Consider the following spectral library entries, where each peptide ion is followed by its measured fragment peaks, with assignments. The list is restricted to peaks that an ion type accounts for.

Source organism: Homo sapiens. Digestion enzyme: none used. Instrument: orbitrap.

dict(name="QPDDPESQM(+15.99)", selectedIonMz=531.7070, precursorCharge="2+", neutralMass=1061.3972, peakList={84.05: (12, "immonium E-H2O"), 88.04: (6, "immonium D"), 101.07: (8, "a1"), 102.06: (9, "immonium E"), 166.05: (100, "y1"), 189.09: (7, "int ES-CO"), 199.11: (8, "int PE-CO"), 208.11: (6, "b2-H2O"), 209.09: (25, "b2-NH3"), 213.09: (18, "int PD"), 216.10: (12, "int SQ"), 217.08: (9, "int ES"), 227.10: (18, "int PE"), 231.06: (5, "int DD"), 276.10: (12, "y2-H2O"), 277.09: (21, "y2-NH3"), 296.13: (11, "int PES-H2O"), 314.13: (7, "int PES"), 324.12: (6, "b3-NH3"), 381.14: (6, "y3"), 438.16: (39, "b4-H2O"), 439.15: (30, "b4-NH3"), 442.19: (6, "int PESQ"), 535.22: (4, "b5-H2O"), 536.20: (11, "b5-NH3"), 543.24: (3, "y5-CH4SO"), 607.24: (10, "y5"), 664.26: (19, "b6-H2O"), 682.27: (7, "b6"), 751.29: (13, "b7-H2O"), 769.30: (3, "b7"), 879.35: (11, "b8-H2O")})
Match probability: 0.99

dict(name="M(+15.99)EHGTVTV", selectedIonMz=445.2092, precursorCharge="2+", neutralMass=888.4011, peakList={72.08: (100, "immonium V"), 74.06: (67, "immonium T"), 110.07: (10, "immonium H"), 118.09: (70, "y1"), 201.12: (16, "y2-H2O"), 219.13: (65, "y2"), 377.66: (3, "b7-H2O 2+"), 386.67: (8, "b7 2+"), 395.20: (4, "int HGTV"), 414.14: (11, "b3"), 471.17: (8, "b4"), 508.22: (6, "b5-CH4SO"), 544.22: (4, "a5"), 554.21: (23, "b5-H2O"), 572.21: (39, "b5"), 607.29: (8, "b6-CH4SO"), 653.27: (37, "b6-H2O"), 671.28: (44, "b6"), 754.31: (38, "b7-H2O"), 772.33: (7, "b7")})
Match probability: 0.99

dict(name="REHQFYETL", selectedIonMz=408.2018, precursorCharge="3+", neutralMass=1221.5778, peakList={86.10: (74, "immonium L/I"), 101.07: (7, "immonium Q"), 102.06: (9, "immonium E"), 110.07: (16, "immonium H"), 112.09: (1, "immonium R-NH3"), 120.08: (28, "immonium F"), 132.10: (33, "y1"), 136.08: (43, "immonium Y"), 212.11: (2, "b3 2+"), 215.14: (2, "y2-H2O"), 233.15: (5, "y2"), 283.14: (6, "int FY-CO"), 286.15: (3, "b2"), 293.11: (4, "int YE"), 311.14: (2, "int FY"), 341.16: (3, "b5-NH3 2+"), 376.15: (2, "int YET-H2O"), 394.16: (2, "int YET"), 395.21: (2, "a3"), 423.21: (22, "b3"), 523.27: (3, "a4"), 551.27: (96, "b4"), 670.34: (52, "a5"), 681.31: (2, "b5-NH3"), 698.34: (100, "b5"), 833.40: (36, "a6"), 861.41: (23, "b6"), 962.46: (1, "a7"), 990.44: (23, "b7")})
Match probability: 0.99